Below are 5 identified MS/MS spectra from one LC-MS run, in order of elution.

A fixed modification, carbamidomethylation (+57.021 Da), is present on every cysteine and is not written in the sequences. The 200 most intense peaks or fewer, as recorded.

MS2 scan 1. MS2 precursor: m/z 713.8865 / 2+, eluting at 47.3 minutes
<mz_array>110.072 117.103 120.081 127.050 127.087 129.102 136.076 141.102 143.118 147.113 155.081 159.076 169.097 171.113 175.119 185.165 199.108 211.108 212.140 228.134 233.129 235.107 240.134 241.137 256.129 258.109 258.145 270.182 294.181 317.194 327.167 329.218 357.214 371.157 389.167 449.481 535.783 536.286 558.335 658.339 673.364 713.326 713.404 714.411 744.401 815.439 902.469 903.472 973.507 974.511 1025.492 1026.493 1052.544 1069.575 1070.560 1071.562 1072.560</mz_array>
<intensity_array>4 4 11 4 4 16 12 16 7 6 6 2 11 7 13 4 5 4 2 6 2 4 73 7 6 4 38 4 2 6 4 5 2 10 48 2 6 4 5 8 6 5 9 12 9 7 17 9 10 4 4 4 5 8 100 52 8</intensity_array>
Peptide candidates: {"GSLVPASAAN(deam)LQAAR": "firm, 98%"}
Mods: deamidation on N10
Elemental formula: C60H103N19O21
Taxon: Equus caballus
Identified fragments: b2-H2O+ 127.05; internal PA-CO 141.10; internal AS 159.08; internal PA 169.10; y1+ 175.12; b3-H2O+ 240.13; b3-H2O+ 13C 241.14; internal PAS 256.13; internal AAN(deam) 258.11; b3+ 258.15; y3+ 317.19; internal PASA 327.17; a4+ 329.22; b4+ 357.21; y11++ 535.78; y11++ 13C 536.29; y5+ 558.34; y6+ 673.36; y7+ 744.40; y8+ 815.44; y9+ 902.47; y9+ 13C 903.47; y10+ 973.51; y10+ 13C 974.51; y11-H2O+ 1052.54; y11+ 1070.56; y11+ 13C 1071.56; y11+ 13C2 1072.56

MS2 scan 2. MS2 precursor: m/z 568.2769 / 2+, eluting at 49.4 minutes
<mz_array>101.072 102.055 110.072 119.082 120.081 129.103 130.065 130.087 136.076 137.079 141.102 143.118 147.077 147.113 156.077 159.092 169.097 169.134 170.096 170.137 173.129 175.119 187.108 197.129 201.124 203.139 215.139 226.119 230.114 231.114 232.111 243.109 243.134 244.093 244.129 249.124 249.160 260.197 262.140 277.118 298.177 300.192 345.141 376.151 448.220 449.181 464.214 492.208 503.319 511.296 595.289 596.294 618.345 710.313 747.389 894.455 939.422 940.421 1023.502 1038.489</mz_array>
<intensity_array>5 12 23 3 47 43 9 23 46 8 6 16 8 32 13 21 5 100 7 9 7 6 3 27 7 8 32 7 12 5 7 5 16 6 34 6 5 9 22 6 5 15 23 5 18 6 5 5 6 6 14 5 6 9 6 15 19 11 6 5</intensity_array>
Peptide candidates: {"PVTQDFWDK": "firm, 99%"}
Mods: none
Elemental formula: C53H74N12O16
Taxon: Equus caballus
Identified fragments: Q immonium 101.07; F immonium 120.08; y1-H2O+ 129.10; y1-NH3+ 130.09; y1+ 147.11; W immonium 159.09; a2+ 169.13; a2+ 13C 170.14; internal VT-CO 173.13; b2+ 197.13; internal VT 201.12; internal TQ 230.11; internal QD 244.09; y2-H2O+ 244.13; y2+ 262.14; b3+ 298.18; internal TQD 345.14; y3+ 448.22; internal DFW 449.18; internal TQDF 492.21; y4+ 595.29; y4+ 13C 596.29; y5+ 710.31; y7+ 939.42; y7+ 13C 940.42; y8+ 1038.49

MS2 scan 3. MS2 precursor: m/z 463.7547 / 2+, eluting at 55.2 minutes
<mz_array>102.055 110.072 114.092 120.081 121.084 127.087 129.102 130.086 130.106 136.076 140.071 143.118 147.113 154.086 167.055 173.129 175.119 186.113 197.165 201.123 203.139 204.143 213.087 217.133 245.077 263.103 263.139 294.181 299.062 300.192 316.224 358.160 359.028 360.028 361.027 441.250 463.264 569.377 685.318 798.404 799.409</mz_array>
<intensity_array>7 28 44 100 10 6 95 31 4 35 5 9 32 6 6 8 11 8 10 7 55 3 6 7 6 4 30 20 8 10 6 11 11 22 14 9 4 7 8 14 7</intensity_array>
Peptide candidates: {"KLEDFFK": "firm, 99%"}
Mods: none
Elemental formula: C45H67N9O12
Taxon: Equus caballus
Identified fragments: E immonium 102.06; F immonium 120.08; F immonium 13C 121.08; y1-H2O+ 129.10; y1-NH3+ 130.09; y1-H2O+ 13C 130.11; y1+ 147.11; y2+ 294.18; internal LED 358.16; y3+ 441.25; y5+ 685.32; y6+ 798.40; y6+ 13C 799.41

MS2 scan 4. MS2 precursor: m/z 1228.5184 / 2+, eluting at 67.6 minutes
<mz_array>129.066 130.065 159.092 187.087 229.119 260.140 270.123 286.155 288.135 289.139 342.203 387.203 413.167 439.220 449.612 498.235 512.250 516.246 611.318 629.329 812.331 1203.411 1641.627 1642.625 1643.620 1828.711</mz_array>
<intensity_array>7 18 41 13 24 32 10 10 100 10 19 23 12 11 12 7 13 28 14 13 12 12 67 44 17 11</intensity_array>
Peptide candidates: {"TWVELWPEADECQDEEYEK": "good, 90%"}
Mods: only the fixed ones
Elemental formula: C108H150N24O40S
Taxon: Equus caballus
Identified fragments: W immonium 159.09; internal VE 229.12; a2+ 260.14; b2-H2O+ 270.12; internal WV 286.16; b2+ 288.14; b2+ 13C 289.14; internal VEL 342.20; b3+ 387.20; internal PEAD 413.17; y3+ 439.22; b4-H2O+ 498.24; b4+ 516.25; b5-H2O+ 611.32; b5+ 629.33; y6+ 812.33; y13+ 1641.63; y13+ 13C 1642.63; y13+ 13C2 1643.62

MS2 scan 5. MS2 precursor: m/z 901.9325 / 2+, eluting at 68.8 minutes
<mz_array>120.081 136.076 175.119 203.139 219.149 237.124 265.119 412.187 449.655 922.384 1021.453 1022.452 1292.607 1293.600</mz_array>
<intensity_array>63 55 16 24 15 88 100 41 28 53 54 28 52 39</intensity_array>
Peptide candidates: {"TYFVTGIVSWGEGCAR": "good, 90%"}
Mods: only the fixed ones
Elemental formula: C81H119N21O24S
Taxon: Equus caballus
Identified fragments: F immonium 120.08; Y immonium 136.08; y1+ 175.12; a2+ 237.12; b2+ 265.12; b3+ 412.19; y8+ 922.38; y9+ 1021.45; y9+ 13C 1022.45; y12+ 1292.61; y12+ 13C 1293.60

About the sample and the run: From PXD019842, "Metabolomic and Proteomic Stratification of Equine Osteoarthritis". Sample: Equus caballus. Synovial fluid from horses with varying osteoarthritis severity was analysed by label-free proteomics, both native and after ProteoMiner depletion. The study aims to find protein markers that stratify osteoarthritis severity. Conditions of this sample: material: synovial fluid; extract: ProteoMiner depleted. The proteins underwent trypsin digestion. Mass spectrometer: Q Exactive.